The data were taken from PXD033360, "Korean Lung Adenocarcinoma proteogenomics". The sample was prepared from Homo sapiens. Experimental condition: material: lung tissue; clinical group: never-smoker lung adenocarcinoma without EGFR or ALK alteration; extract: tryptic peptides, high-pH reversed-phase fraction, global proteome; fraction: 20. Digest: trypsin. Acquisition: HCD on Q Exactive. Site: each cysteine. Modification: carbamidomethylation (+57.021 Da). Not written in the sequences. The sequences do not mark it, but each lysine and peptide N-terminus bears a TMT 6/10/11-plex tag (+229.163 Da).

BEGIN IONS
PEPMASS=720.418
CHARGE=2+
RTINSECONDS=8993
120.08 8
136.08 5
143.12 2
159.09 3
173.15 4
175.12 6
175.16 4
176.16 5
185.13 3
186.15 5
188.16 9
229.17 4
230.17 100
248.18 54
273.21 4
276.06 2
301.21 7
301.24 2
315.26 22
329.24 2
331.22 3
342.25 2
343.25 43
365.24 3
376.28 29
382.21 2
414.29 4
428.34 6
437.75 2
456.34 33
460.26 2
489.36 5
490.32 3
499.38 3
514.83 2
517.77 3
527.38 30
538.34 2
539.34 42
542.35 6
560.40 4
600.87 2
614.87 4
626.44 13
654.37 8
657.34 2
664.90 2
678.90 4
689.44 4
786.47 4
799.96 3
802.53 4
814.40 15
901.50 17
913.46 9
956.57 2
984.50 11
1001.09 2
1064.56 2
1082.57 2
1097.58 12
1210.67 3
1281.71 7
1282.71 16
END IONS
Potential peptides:
1. LLAVCDYK 99%
Chemical formula: C60[13C]8H112N12[15N]2O17S
Theoretical neutral mass: 1438.8260 Da
Protein: Plectin (PLEC, Q15149)
Protein positions: 946-953
Protein's organism: Homo sapiens
Neutral mass: 1438.821 Da
Peptide ends: one end was not made by the enzyme
What each peak is:
| m/z | ion |
|---|---|
| 376.28 | y1+ |
| 539.34 | y2+ |
| 654.37 | y3+ |
| 814.40 | y4+ |
| 913.46 | y5+ |
| 984.50 | y6+ |
| 1097.58 | y7+ |
| 343.25 | b1+ |
| 456.34 | b2+ |
| 527.38 | b3+ |
| 626.44 | b4+ |
| 786.47 | b5+ |
| 901.50 | b6+ |
| 1064.56 | b7+ |
| 315.26 | a1+ |
| 428.34 | a2+ |
| 499.38 | a3+ |
| 185.13 | LA internal |
| 276.06 | CD internal |
| 136.08 | Imm-Y |
| 230.17 | tag ion |